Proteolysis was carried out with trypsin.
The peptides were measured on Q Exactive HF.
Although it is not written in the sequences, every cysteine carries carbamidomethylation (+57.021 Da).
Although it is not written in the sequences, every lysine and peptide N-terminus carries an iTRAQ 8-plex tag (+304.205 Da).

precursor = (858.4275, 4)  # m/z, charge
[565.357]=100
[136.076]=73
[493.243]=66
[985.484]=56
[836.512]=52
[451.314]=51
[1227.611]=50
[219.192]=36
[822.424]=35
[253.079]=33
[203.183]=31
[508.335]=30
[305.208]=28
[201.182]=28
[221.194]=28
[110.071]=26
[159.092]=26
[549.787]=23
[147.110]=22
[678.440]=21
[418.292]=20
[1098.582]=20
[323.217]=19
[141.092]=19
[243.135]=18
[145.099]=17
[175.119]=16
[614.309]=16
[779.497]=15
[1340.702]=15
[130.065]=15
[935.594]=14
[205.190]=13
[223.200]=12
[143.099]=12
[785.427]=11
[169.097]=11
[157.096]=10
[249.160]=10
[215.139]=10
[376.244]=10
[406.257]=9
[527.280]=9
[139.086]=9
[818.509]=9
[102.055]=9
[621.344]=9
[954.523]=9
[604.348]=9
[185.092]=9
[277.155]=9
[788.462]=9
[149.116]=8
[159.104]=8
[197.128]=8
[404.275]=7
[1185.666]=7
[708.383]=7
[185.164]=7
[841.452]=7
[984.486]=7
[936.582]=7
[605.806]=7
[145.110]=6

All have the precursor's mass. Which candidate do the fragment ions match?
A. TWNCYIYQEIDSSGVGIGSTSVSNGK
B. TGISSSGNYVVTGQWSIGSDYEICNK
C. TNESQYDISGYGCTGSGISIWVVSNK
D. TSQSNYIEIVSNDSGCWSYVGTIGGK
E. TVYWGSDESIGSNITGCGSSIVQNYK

The answer is D, TSQSNYIEIVSNDSGCWSYVGTIGGK. Per candidate, the matched b and y ions number 3 for A, 3 for B, 3 for C, 16 for D and 2 for E.

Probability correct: 0.99
Ion assignments:
Imm-E	102.055
Imm-Y	136.076
int(VG)	157.096
Imm-W	159.092
int(TI-H2O)	197.128
int(TI)	215.139
int(IE)	243.135
int(YI-CO)	249.160
int(YI)	277.155
b1	406.257
y1	451.314
y2	508.335
y3	565.357
b3	621.344
y4	678.440
b4	708.383
y5	779.497
y6-H2O	818.509
b5	822.424
y6	836.512
y7	935.594
b6	985.484
b7	1098.582
y9	1185.666
b8	1227.611
b9	1340.702